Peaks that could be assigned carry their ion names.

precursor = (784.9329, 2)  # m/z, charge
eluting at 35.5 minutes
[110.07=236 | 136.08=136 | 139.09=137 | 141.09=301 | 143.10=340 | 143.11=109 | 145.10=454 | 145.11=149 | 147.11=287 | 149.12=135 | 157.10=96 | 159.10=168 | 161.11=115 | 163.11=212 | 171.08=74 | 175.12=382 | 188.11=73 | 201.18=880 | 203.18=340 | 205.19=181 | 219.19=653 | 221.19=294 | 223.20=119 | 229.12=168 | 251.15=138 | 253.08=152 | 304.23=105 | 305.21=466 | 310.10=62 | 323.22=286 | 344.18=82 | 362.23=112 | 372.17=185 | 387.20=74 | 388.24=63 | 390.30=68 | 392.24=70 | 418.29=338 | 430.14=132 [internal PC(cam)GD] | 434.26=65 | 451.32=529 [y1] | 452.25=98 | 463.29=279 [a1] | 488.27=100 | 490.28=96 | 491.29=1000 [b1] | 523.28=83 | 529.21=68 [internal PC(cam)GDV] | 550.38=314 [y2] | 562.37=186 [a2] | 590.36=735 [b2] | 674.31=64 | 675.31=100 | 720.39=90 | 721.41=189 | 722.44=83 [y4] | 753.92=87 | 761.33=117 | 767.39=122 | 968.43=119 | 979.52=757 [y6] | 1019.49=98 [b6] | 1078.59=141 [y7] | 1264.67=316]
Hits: {"(itraq8)-WVPC(cam)GDVK(itraq8)": 0.98}
Formula: C57[13C]14H113N17[15N]2O18S
Calculated mass: 1567.8642 Da
Error: -8.3 ppm
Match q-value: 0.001

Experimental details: The origin of the sample is Penaeus vannamei. Sample details: material: hepatopancreas; treatment: white spot syndrome virus infection; time: 12 h post infection. Cleavage enzyme: trypsin. The spectra were recorded on Q Exactive HF.